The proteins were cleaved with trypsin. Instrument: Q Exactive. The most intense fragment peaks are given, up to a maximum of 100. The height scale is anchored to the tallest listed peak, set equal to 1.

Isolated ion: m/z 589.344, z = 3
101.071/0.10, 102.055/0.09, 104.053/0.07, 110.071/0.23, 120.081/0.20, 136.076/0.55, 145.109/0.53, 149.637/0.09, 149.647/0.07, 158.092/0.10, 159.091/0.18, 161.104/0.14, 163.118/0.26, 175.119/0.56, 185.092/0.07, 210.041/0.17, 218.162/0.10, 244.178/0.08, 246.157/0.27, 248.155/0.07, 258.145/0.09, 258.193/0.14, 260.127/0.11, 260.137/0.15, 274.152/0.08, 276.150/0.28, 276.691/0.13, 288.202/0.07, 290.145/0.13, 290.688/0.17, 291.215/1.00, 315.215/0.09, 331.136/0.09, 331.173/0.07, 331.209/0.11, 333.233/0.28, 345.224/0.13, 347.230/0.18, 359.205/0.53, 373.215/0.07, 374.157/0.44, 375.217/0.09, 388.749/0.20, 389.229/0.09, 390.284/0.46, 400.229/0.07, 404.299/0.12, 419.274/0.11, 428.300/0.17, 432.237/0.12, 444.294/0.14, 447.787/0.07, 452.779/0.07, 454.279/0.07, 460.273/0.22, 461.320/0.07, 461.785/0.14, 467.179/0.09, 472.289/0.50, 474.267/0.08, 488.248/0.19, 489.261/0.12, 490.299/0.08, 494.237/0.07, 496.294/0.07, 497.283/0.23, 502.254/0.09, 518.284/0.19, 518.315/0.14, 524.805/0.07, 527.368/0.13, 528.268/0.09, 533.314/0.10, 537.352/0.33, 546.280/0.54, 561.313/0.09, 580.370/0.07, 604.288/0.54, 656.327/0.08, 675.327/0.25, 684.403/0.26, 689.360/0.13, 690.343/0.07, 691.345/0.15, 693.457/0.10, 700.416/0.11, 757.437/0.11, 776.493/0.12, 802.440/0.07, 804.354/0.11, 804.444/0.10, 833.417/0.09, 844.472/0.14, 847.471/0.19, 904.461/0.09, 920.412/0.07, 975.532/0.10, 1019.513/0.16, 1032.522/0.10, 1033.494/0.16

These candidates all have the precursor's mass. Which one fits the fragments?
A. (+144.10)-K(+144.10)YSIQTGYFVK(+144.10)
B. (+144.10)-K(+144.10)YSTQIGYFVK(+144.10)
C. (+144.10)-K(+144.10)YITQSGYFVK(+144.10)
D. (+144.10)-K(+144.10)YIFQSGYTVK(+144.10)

C - (+144.10)-K(+144.10)YITQSGYFVK(+144.10). A count of matched b and y ions gives 7 for A, 7 for B, 11 for C and 6 for D.

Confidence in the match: 99%
Peak labels:
  291.215 y1
  390.284 y2
  537.352 y3
  700.416 y4
  757.437 y5
  844.472 y6
  580.370 b2
  290.688 b2^2
  693.457 b3
  347.230 b3^2
  461.785 b5^2
  776.493 b4-H2O
  388.749 b4-H2O^2
  452.779 b5-H2O^2
  496.294 b6-H2O^2
  524.805 b7-H2O^2
  101.071 imm Q
  120.081 imm F
  136.076 imm Y
  145.109 intact tag